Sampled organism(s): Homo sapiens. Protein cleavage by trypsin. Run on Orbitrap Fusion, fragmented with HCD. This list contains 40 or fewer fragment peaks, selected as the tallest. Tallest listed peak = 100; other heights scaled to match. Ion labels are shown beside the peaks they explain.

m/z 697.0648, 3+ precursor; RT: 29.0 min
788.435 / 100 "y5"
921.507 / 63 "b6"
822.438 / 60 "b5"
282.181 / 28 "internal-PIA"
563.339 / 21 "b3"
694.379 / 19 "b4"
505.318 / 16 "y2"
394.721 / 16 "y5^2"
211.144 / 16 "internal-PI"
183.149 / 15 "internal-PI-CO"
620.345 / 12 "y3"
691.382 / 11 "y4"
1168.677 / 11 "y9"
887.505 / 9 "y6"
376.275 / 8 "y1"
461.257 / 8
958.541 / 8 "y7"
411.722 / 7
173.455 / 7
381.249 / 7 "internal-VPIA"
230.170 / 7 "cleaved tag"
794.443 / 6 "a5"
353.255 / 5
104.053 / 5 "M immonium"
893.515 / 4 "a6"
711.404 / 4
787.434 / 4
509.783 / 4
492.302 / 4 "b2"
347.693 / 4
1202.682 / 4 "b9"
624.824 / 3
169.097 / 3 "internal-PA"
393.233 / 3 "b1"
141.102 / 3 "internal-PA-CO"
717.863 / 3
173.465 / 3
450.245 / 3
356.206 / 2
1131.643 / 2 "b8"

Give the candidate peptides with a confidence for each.
(tmt)-YVAMQVPIAVPADEK(tmt)
Match confidence: 99%
Lower-ranked matches: nothing close

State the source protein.
Isoform 3 of Calcium-binding tyrosine phosphorylation-regulated protein (CABYR, O75952-3), residues 290 to 304.

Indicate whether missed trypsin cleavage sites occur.
The peptide contains none.

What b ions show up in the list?
b1, b2, b3, b4, b5, b6, b8 and b9.

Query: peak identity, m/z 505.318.
The peak at m/z 505.318 is y2: the last 2 residues (EK), charge 1+.